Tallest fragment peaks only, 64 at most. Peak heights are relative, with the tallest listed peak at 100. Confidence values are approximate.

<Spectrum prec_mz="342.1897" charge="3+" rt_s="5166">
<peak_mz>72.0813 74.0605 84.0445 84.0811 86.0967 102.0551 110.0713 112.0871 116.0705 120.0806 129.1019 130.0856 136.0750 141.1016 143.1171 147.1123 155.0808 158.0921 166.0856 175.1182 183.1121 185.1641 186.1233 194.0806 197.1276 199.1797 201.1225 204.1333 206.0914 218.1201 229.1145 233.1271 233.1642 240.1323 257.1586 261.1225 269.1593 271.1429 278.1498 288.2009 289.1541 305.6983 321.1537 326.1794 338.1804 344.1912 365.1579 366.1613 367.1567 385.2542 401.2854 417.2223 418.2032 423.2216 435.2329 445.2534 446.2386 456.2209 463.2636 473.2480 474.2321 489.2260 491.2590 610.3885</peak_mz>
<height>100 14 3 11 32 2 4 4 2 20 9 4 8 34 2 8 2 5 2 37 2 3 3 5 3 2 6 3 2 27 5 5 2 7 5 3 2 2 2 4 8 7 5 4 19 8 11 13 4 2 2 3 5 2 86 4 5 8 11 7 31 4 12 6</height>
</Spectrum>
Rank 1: [+57.0215]-KASFVPYR 0.75; else K[+57.0215]ASFVPYR 0.10
Localization is not certain.
Marked peaks (top candidate): 175.1182: y1, 338.1804: y2, 435.2329: y3, 218.1201: y3 2+, 186.1233: b1, 257.1586: b2, 344.1912: b3, 491.2590: b4, 158.0921: y1-NH3, 321.1537: y2-NH3, 417.2223: y3-H2O, 418.2032: y3-NH3, 240.1323: b2-NH3, 120.0806: b2-H2O 2+, 326.1794: b3-H2O, 473.2480: b4-H2O, 474.2321: b4-NH3, 463.2636: a4, 197.1276: internal-VP, 233.1271: internal-PY-CO, 261.1225: internal-PY, 72.0813: imm V, 84.0811: imm K-NH3, 112.0871: imm R-NH3, 136.0750: imm Y

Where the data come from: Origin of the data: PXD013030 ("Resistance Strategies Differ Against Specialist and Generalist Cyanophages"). Experimental condition: organism: Synechococcus; treatment: cyanophage infection. Protease for the digest: trypsin. The instrument was Q Exactive, and the fragmentation method was HCD.